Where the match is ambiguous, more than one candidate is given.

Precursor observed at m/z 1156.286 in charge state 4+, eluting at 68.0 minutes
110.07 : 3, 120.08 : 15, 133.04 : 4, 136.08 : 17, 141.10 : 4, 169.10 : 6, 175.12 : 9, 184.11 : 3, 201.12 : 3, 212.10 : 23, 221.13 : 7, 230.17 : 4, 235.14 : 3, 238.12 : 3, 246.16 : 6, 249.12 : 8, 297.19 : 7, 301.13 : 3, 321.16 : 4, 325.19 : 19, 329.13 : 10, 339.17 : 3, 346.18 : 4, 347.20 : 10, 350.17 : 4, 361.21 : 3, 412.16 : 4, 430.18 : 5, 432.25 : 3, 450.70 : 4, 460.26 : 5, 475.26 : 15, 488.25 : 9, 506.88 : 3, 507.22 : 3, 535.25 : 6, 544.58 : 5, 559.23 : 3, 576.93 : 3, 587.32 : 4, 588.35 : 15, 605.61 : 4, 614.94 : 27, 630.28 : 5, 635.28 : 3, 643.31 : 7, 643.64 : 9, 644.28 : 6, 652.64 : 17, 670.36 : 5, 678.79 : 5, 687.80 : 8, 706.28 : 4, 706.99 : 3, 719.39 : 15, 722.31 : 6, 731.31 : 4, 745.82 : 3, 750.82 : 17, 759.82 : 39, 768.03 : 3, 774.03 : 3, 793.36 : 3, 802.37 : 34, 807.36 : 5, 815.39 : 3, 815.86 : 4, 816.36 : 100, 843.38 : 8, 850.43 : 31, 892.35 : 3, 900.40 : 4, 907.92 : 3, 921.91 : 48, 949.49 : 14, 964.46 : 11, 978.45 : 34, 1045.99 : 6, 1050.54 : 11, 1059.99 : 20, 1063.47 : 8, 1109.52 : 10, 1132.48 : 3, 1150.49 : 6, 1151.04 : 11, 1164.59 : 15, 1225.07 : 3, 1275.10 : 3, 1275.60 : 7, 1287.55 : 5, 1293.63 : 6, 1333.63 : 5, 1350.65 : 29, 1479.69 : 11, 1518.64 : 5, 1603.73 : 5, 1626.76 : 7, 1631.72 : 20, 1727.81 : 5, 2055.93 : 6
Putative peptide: (+229.16)-MAC(+57.02)GGHGYSHSSGIPNIYVTFTPAC(+57.02)TFEGENTVMMLQTAR
Assignment confidence: 99%
Other candidates: n/a
Elemental formula: C196[13C]4H306N53[15N]O62S5; Calculated mass: 4621.1160 Da; Measured neutral mass: 4621.115 Da; Order not shown by the fragments: C3-H6, T20-T22, P23-C25
Fragment assignments: imm(H) (110.07), imm(F) (120.08), imm(C(cam)) (133.04), imm(Y) (136.08), internal PA-CO (141.10), internal PA (169.10), y_1+ (175.12), internal PN-CO (184.11), internal VT (201.12), internal PN (212.10), internal TF-CO (221.13), cleaved tag (230.17), y_2+ (246.16), internal TF (249.12), internal IPN (325.19), internal PAC(+57.02) (329.13), internal FTP (346.18), y_3+ (347.20), internal TFT (350.17), b_1+ (361.21), internal TPAC(+57.02) (430.18), b_2+ (432.25), b_7++ (450.70), y_4+ (475.26), internal PNIY (488.25), b_13+++ (506.88), b_13+++ 13C (507.22), b_14+++ (544.58), b_15+++ (576.93), internal PNIYV (587.32), y_5+ (588.35), b_16+++ (614.94), b_10-H2O++ (635.28), b_10++ (644.28), b_17+++ (652.64), b_11-H2O++ (678.79), b_11++ (687.80), b_18+++ (706.99), y_6+ (719.39), b_12-H2O++ (722.31), b_12++ (731.31), b_13-H2O++ (750.82), b_13++ (759.82), b_14-H2O++ (807.36), a_6+ (815.39), b_14++ (816.36), b_6+ (843.38), y_7+ (850.43), b_7+ (900.40), b_16++ (921.91), y_8+ (949.49), b_17++ (978.45), y_9+ (1050.54), b_18++ (1059.99), b_8+ (1063.47), b_19++ (1109.52), b_9-H2O+ (1132.48), b_9+ (1150.49), b_20-H2O++ (1151.04), y_10+ (1164.59), b_21-NH3++ (1225.07), b_22-H2O++ (1275.10), b_22-H2O++ 13C (1275.60), b_10+ (1287.55), y_11+ (1293.63), y_12-NH3+ (1333.63), y_12+ (1350.65), y_13+ (1479.69), b_13+ (1518.64), a_14+ (1603.73), y_14+ (1626.76), b_14+ (1631.72), y_15+ (1727.81), y_18+ (2055.93)

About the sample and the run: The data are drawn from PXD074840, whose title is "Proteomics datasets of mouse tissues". Species: Mus musculus. Sample details: strain: C57BL/6N; sex: male and female mixed in TMT set. The protein sample was treated with trypsin for digestion. The fragmentation method was HCD, and the measurements were made on Orbitrap Exploris 240.